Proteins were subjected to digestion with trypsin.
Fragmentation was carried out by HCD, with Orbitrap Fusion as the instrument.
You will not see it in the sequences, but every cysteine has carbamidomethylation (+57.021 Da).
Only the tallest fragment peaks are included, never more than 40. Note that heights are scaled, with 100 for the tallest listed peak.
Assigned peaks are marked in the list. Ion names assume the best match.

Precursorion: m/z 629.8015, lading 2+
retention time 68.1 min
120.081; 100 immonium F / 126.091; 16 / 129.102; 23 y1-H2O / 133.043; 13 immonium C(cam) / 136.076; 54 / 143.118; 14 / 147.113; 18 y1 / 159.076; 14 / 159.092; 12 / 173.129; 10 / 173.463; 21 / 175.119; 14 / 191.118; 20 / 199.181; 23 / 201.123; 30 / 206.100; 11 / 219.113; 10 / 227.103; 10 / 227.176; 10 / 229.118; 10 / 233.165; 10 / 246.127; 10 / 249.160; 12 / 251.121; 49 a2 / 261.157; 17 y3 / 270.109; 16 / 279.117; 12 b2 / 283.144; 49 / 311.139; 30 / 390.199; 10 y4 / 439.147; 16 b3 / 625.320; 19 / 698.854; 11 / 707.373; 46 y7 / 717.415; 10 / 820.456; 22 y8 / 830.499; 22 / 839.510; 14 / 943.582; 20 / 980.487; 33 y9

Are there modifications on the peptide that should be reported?
The answer is no.

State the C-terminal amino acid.
Lysine (K)

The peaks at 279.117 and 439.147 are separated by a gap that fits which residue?
The step is 160.030; cysteine (C) with carbamidomethylation has residue mass 160.031 and matches it.

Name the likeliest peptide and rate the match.
MFCLGFLEGGK
Confidence: 99%

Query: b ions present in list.
b2 and b3.

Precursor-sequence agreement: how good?
Referenced to the computed m/z of 629.8016, the error is -0.1 ppm.

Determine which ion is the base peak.
The m/z 120.081 peak is immonium F, meaning the immonium ion of phenylalanine.

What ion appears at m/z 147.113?
The peak at m/z 147.113 comes from y1, that is, the last residue (K), charge 1+.